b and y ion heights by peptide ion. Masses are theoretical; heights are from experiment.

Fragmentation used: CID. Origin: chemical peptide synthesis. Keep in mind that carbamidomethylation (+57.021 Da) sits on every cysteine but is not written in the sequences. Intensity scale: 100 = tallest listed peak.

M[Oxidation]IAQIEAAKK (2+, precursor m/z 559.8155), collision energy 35
261.127 17 b2
275.208 7 y2
330.208 2 y6++
332.164 22 b3
346.245 7 y3
394.237 2 y7++
417.282 22 y4
429.756 17 y8++
460.222 13 b4
486.763 11 b9++
546.325 28 y5
573.307 4 b5
659.409 35 y6
702.349 13 b6
773.386 9 b7
787.467 39 y7
844.423 11 b8
858.504 100 y8
971.588 9 y9
972.518 9 b9

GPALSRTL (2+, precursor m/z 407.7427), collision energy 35
132.102 4 y1
155.081 19 b2
226.119 33 b3
233.150 15 y2
295.187 4 y5++
330.706 4 y6++
339.203 37 b4
342.195 11 b7++
379.232 14 y7++
389.251 19 y3
426.235 6 b5
476.283 100 y4
582.336 8 b6
589.367 48 y5
660.404 34 y6
683.383 10 b7

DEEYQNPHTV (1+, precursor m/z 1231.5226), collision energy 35
356.193 3 y3
374.119 2 b3
453.246 32 y4
537.183 3 b4
567.289 8 y5
665.241 2 b5
695.347 5 y6
779.284 11 b6
858.410 19 y7
876.337 4 b7
987.453 20 y8
1013.396 55 b8
1114.444 100 b9
1116.496 35 y9

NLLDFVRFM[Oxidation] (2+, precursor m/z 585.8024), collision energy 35
166.053 4 y1
228.134 34 b2
313.122 44 y2
341.218 46 b3
415.697 2 y6++
429.745 2 b7++
456.245 29 b4
469.223 81 y3
472.239 22 y7++
503.279 43 b8++
528.781 7 y8++
568.291 100 y4
603.314 29 b5
702.382 38 b6
715.360 30 y5
830.387 88 y6
858.483 30 b7
943.471 72 y7
1005.552 13 b8

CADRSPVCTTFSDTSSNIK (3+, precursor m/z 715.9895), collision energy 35
260.197 3 y2
325.179 6 y6++
344.148 2 b6++
347.102 2 b3
374.240 8 y3
393.682 8 b7++
426.209 2 y8++
461.272 19 y4
473.697 21 b8++
499.743 10 y9++
503.203 8 b4
524.221 20 b9++
548.304 18 y5
550.267 7 y10++
574.745 30 b10++
590.235 5 b5
600.791 19 y11++
648.279 42 b11++
649.352 33 y6
680.806 16 y12++
687.288 4 b6
691.795 28 b12++
749.308 18 b13++
764.378 34 y7
778.867 4 y14++
786.356 21 b7
799.832 23 b14++
822.383 3 y15++
843.348 18 b15++
851.411 100 y8
886.864 6 b16++
900.433 2 y16++
943.886 6 b17++
946.387 14 b8
957.947 5 y17++
993.465 2 y18++
998.479 70 y9
1000.428 49 b18++
1047.435 10 b9
1099.527 12 y10
1148.482 9 b10
1200.574 8 y11
1295.551 2 b11
1360.605 1 y12

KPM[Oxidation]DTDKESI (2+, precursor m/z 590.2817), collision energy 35
219.134 15 y2
226.155 11 b2
348.177 6 y3
373.190 2 b3
416.697 5 b7++
476.271 20 y4
477.708 4 y8++
481.218 81 b8++
488.217 21 b4
524.734 100 b9++
526.234 50 y9++
692.346 15 y6
704.292 41 b6
807.373 6 y7
832.387 39 b7
954.408 10 y8
961.430 14 b8
1048.462 1 b9
1051.461 18 y9

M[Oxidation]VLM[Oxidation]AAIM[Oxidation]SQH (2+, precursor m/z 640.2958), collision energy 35
247.111 9 b2
360.195 15 b3
371.167 9 y3
507.231 13 b4
517.244 12 y9++
518.203 19 y4
566.778 9 y10++
578.268 12 b5
631.287 100 y5
649.305 5 b6
702.324 23 y6
762.389 8 b7
773.361 21 y7
909.424 12 b8
920.396 35 y8
996.456 3 b9
1033.480 29 y9
1124.515 4 b10
1132.549 1 y10

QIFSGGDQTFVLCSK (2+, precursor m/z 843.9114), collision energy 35
389.218 12 b3
394.175 54 y3
476.250 4 b4
507.260 100 y4
606.328 62 y5
649.806 19 y12++
705.320 15 b7
723.340 62 y13++
753.396 38 y6
779.882 8 y14++
854.444 27 y7
934.427 8 b9
982.503 31 y8
1081.495 12 b10
1097.530 19 y9
1154.551 35 y10
1180.563 31 b11
1211.573 50 y11
1293.647 15 b12
1298.604 46 y12
1445.673 58 y13
1453.678 8 b13

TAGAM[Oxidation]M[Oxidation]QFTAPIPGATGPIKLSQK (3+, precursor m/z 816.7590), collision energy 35
358.737 1 y6++
362.203 1 y3
448.186 2 b5
475.287 3 y4
486.298 4 y9++
521.816 4 y10++
550.327 1 y11++
595.221 2 b6
598.854 100 y12++
603.382 3 y5
655.396 3 y13++
703.922 31 y14++
716.466 9 y6
723.280 5 b7
739.440 26 y15++
789.964 34 y16++
863.499 35 y17++
870.348 12 b8
927.528 14 y18++
971.588 8 y9
987.495 2 b20++
1001.046 26 y19++
1042.625 18 y10
1044.037 11 b21++
1074.563 12 y20++
1087.553 1 b22++
1099.647 4 y11
1110.082 2 y21++
1138.593 11 y22++
1139.486 7 b11
1151.582 3 b23++
1196.700 26 y12
1252.570 20 b12
1406.837 2 y14

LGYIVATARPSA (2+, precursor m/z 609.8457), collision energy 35
274.140 38 y3
334.176 11 b3
386.719 1 y8++
430.241 19 y4
443.261 2 y9++
447.260 13 b4
473.279 8 b9++
501.278 27 y5
521.806 6 b10++
524.793 8 y10++
546.329 31 b5
553.304 16 y11++
565.322 12 b11++
602.326 20 y6
617.366 7 b6
673.363 41 y7
718.413 12 b7
772.431 32 y8
789.451 13 b8
885.515 8 y9
945.552 100 b9
1048.579 1 y10
1105.600 4 y11

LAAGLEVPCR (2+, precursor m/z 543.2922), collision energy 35
185.128 8 b2
256.166 7 b3
313.187 13 b4
335.150 2 y2
387.202 3 y6++
426.271 40 b5
432.202 100 y3
451.232 38 y8++
486.750 5 y9++
531.271 45 y4
555.314 18 b6
654.382 63 b7
660.313 89 y5
751.435 1 b8
773.397 13 y6
830.419 24 y7
901.456 23 y8
911.466 2 b9
972.493 2 y9

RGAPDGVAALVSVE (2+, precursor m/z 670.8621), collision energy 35
247.129 12 y2
334.161 24 y3
398.209 12 b9++
433.229 16 y4
454.751 52 b10++
497.247 4 b5
504.285 92 b11++
546.313 24 y5
547.801 56 b12++
554.268 4 b6
597.336 28 b13++
617.350 12 y6
653.337 64 b7
688.388 8 y7
724.374 12 b8
795.411 52 b9
908.495 40 b10
1007.563 100 b11
1056.557 8 y11
1094.595 44 b12

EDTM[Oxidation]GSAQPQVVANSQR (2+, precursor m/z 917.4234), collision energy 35
390.210 3 y3
504.252 8 y4
550.181 1 b5
563.802 1 y10++
575.290 28 y5
599.320 2 y11++
637.213 3 b6
671.347 1 y13++
674.358 34 y6
708.250 7 b7
744.865 4 y14++
773.426 8 y7
795.389 6 y15++
836.309 29 b8
852.902 2 y16++
901.485 4 y8
998.538 100 y9
1061.420 2 b10
1126.596 18 y10
1160.489 14 b11
1197.633 7 y11
1259.557 9 b12
1284.666 2 y12
1330.594 5 b13
1341.687 2 y13
1444.637 3 b14
1659.728 1 b16